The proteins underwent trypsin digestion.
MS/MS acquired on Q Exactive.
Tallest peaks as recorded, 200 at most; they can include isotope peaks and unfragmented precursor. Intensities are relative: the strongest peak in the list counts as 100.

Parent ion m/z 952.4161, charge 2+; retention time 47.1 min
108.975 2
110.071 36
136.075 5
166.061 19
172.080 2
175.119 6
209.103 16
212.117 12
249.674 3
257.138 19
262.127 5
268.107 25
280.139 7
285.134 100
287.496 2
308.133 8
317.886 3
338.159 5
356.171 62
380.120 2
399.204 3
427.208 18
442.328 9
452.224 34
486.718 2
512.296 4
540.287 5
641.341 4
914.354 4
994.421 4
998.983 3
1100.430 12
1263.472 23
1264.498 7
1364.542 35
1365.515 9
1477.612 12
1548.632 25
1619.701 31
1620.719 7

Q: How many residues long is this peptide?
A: 16 residues in total.

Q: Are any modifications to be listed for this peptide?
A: No modifications to list.

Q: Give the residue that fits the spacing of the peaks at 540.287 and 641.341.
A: Spacing 101.054 -> threonine (T), residue mass 101.048.

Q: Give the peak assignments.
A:
y1	175.119
y3	452.224
y7	914.354
y9	1100.430
y10	1263.472
y11	1364.542
y12	1477.612
y14	1619.701
b2	285.134
b3	356.171
b4	427.208
b5	540.287
b6	641.341
b3-18	338.159
a2	257.138
a5	512.296
internal-HA	209.103
internal-HAA	280.139
immonium H	110.071
immonium Y	136.075

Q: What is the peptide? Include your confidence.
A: FHAALTYGEEMSDYNR, secure, 99%

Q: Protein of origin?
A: Dipeptidase (HMPREF9195_00559, A0AA87NTU3, Treponema medium), residues 244 to 259.

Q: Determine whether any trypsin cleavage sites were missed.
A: Zero missed sites.

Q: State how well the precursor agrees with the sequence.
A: The mass error is -1.6 ppm, as the calculated m/z is 952.4176.